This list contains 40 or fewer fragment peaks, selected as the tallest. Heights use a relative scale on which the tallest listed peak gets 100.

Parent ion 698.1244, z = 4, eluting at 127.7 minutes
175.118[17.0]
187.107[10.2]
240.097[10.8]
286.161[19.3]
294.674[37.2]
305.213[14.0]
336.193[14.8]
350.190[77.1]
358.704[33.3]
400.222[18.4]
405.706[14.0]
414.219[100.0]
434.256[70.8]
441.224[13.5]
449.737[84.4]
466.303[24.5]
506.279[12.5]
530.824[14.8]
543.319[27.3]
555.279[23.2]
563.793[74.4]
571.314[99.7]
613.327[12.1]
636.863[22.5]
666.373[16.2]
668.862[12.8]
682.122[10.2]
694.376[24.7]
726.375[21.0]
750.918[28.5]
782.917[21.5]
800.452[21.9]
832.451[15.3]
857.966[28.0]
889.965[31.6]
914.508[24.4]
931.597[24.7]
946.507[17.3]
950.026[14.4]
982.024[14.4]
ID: (+304.21)-EHQQALDVLDM(+15.99)EEPINK(+304.21)R [99%]
Calculated monoisotopic mass: 2788.4675 Da; Mass error: +0.4 ppm; Intensity explained: 88%; Backbone bonds with an ion: 13 of 17; Source protein: Cell division cycle protein 16 homolog (CDC16, Q13042); Position in protein: 85-102; Species: Homo sapiens; Stretches of unproven order: M11-E12, P14-K17
Peak annotations: 175.12 is y(1)+; 931.60 is y(5)+; 466.30 is y(5)++; 530.82 is y(6)++; 668.86 is y(8)++; 726.38 is y(9)++; 782.92 is y(10)++; 832.45 is y(11)++; 889.97 is y(12)++; 946.51 is y(13)++; 982.02 is y(14)++; 434.26 is b(1)+; 571.31 is b(2)+; 286.16 is b(2)++; 350.19 is b(3)++; 414.22 is b(4)++; 449.74 is b(5)++; 506.28 is b(6)++; 563.79 is b(7)++; 613.33 is b(8)++; 636.86 is y(8)-CH4SO++; 694.38 is y(9)-CH4SO++; 750.92 is y(10)-CH4SO++; 800.45 is y(11)-CH4SO++; 857.97 is y(12)-CH4SO++; 914.51 is y(13)-CH4SO++; 950.03 is y(14)-CH4SO++; 405.71 is b(4)-NH3++; 441.22 is b(5)-NH3++; 555.28 is b(7)-NH3++; 543.32 is a(2)+; 682.12 is prec-CH4SO++++; 305.21 is whole tag

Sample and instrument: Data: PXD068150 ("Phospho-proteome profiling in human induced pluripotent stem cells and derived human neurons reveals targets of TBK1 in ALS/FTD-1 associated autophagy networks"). Taxon: Homo sapiens. Sample details: method: TMTpro 18-plex, Orbitrap HCD MS2. Digestion was done with trypsin. Peptide fragmentation: HCD.